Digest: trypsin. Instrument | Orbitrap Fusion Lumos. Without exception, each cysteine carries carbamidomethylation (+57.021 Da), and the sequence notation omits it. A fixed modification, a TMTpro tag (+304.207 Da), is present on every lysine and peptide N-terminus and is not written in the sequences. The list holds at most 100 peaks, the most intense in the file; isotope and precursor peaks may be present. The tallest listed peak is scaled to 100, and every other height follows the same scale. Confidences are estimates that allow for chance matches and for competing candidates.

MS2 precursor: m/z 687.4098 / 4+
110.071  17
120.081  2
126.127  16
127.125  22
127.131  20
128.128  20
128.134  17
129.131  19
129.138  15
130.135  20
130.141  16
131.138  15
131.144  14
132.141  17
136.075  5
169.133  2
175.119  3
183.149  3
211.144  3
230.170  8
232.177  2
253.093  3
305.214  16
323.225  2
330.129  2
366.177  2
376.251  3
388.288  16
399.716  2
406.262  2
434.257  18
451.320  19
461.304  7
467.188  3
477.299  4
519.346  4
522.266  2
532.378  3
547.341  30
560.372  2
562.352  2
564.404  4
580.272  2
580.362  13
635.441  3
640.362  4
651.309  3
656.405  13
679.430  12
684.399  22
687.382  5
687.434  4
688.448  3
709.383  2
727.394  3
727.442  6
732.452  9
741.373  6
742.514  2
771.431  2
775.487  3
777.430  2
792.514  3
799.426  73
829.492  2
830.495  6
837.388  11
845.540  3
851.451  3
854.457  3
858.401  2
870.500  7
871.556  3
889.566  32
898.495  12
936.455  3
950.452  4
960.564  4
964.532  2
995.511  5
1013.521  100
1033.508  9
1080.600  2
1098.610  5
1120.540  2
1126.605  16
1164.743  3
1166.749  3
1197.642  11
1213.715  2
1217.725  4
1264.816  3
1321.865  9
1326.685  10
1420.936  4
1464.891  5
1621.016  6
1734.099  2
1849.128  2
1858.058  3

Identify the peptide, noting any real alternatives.
ELHDVDLAEVKPLVEK [99%]

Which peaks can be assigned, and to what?
imm. H	110.071
tag reporter	126.127
tag reporter	127.125
tag reporter	127.131
tag reporter	128.128
tag reporter	128.134
tag reporter	129.131
tag reporter	129.138
tag reporter	130.135
tag reporter	130.141
tag reporter	131.138
tag reporter	131.144
tag reporter	132.141
int. PL-28	183.149
int. PL	211.144
int. HD	253.093
whole tag	305.214
int. DVD	330.129
int. LHD	366.177
a1	406.262
b1	434.257
y1	451.320
int. HDVD	467.188
a2	519.346
int. VK	532.378
b2	547.341
y2-18	562.352
y2	580.362
a3	656.405
y3	679.430
b3	684.399
int. AEVK	732.452
int. VKPL	742.514
a4	771.431
y8(2+)	775.487
y4	792.514
b4	799.426
a5	870.500
y5-18	871.556
y5	889.566
b5	898.495
b6-18	995.511
b6	1013.521
a7	1098.610
b7	1126.605
b8	1197.642
y6	1321.865
b9	1326.685
y7	1420.936
y9	1621.016
y10	1734.099
y11	1849.128
b11	1858.058